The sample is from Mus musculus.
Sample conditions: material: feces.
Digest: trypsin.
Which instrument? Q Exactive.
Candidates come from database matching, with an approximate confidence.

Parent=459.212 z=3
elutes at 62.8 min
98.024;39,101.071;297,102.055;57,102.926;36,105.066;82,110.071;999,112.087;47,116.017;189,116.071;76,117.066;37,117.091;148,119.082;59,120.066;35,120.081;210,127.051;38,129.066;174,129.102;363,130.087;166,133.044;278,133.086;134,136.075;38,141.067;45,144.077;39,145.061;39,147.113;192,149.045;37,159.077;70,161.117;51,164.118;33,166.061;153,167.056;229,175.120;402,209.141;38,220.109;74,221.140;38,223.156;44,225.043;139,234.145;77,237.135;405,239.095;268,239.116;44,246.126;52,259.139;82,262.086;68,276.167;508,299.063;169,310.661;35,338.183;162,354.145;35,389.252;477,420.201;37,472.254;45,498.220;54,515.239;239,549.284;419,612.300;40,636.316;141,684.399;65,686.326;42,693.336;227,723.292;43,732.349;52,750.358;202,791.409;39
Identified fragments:
175.120,y1 +R
276.167,y2 +T
389.252,y3 +I
549.284,y4 +C(+57.02)
636.316,y5 +S
693.336,y6 +G
750.358,y7 +G
237.135,b2 +VH
338.183,b3 +T
498.220,b4 +C(+57.02)
259.139,y2-NH3
732.349,y7-H2O
723.292,b7-NH3
209.141,a2
117.066,internal GS-CO
127.051,internal GS-H2O
145.061,internal GS
239.116,internal HT
262.086,internal TC(+57.02)
101.071,immonium Q
110.071,immonium H
112.087,immonium R-NH3
133.044,immonium C(cam)
Interpretation: VHTC(+57.02)QGGSC(+57.02)ITR
Posterior probability: 99%
Elemental formula: C53H90N20O19S2
Calculated monoisotopic mass: 1374.6133 Da
Precursor neutral mass: 1374.614 Da
Order not fixed by the main ion series: V1-H2